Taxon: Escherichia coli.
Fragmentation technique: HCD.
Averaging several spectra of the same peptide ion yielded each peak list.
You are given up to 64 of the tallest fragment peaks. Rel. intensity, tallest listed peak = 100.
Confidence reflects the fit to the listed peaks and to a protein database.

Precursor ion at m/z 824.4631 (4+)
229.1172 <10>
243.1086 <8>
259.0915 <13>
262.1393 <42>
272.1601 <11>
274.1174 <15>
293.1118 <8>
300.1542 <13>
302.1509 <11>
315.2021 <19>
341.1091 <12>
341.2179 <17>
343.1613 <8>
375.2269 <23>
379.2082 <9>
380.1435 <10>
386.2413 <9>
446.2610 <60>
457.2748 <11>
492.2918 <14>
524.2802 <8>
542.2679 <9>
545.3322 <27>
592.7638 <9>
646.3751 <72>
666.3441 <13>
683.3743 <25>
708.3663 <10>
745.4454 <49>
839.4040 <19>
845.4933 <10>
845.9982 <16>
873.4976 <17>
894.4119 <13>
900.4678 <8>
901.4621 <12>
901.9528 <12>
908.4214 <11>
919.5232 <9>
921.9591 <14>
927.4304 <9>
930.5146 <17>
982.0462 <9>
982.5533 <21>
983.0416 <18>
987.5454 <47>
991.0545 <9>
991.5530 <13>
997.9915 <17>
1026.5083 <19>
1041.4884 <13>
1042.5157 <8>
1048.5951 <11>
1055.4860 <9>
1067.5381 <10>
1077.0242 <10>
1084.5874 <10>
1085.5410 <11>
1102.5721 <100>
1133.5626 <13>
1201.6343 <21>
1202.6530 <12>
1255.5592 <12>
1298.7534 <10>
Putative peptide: VIQDNLKKPLANELLFGSLVDGGQVTVALDK (confidence 0.99)
Elemental formula: C148H248N38O46
Calculated mass: 3293.8235 Da
Bond coverage: 15 of 30
From protein: ATP-dependent Clp protease ATP-binding subunit ClpA (clpA, P0ABH9)
Residues: 707-737
Organism: Escherichia coli
Fragment matches: LD internal (229.1172), GGQ internal (243.1086), y2 (262.1393), TVA internal (272.1601), ALD internal (300.1542), b3 (341.2179), DNL internal (343.1613), y3 (375.2269), y4 (446.2610), y5 (545.3322), y6 (646.3751), b6-17 (666.3441), b6 (683.3743), y7 (745.4454), b15(2+) (845.4933), b15(2+) isotope (845.9982), y8 (873.4976), y9 (930.5146), b18-18(2+) (982.0462), b18-17(2+) (982.5533), b18-17(2+) isotope (983.0416), y10 (987.5454), b18(2+) (991.0545), b18(2+) isotope (991.5530), y11-17 (1085.5410), y11 (1102.5721), y12 (1201.6343), b23-18(2+) (1202.6530)